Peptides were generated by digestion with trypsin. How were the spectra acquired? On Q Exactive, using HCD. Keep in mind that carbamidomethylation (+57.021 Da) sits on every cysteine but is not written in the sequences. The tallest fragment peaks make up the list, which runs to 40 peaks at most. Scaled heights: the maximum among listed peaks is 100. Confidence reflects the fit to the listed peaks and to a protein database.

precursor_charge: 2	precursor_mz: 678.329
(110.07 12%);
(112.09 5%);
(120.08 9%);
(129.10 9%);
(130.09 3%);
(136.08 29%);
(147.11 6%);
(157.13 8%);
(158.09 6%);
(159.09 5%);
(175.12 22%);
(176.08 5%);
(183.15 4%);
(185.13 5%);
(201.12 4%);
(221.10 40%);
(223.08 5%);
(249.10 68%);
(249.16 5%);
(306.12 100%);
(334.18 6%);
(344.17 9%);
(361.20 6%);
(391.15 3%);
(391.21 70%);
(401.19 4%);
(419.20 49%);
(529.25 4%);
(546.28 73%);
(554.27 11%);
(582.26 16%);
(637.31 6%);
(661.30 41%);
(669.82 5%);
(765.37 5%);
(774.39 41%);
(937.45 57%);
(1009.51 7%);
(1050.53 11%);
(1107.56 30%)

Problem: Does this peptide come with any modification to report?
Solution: Yes, this peptide has cyclisation to pyroglutamate on the N-terminus.

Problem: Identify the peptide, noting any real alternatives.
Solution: [Gln->pyro-Glu]-QHGLYIDGQWR, very strong

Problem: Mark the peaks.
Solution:
| m/z | ion |
|---|---|
| 306.12 | b3 |
| 546.28 | y4 |
| 391.21 | a4 |
| 249.10 | b2 |
| 937.45 | y7 |
| 419.20 | b4 |
| 661.30 | y5 |
| 774.39 | y6 |
| 221.10 | a2 |
| 1107.56 | y9 |
| 136.08 | Imm-Y |
| 175.12 | y1 |
| 582.26 | b5 |
| 110.07 | Imm-H |
| 554.27 | a5 |
| 1050.53 | y8 |
| 344.17 | y2-NH3 |
| 158.09 | y1-NH3 |
| 334.18 | internal GLY |
| 361.20 | y2 |
| 112.09 | Imm-R-NH3 |
| 159.09 | Imm-W |
| 401.19 | b4-H2O |
| 529.25 | y4-NH3 |

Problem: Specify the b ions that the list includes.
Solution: b2, b3, b4 and b5.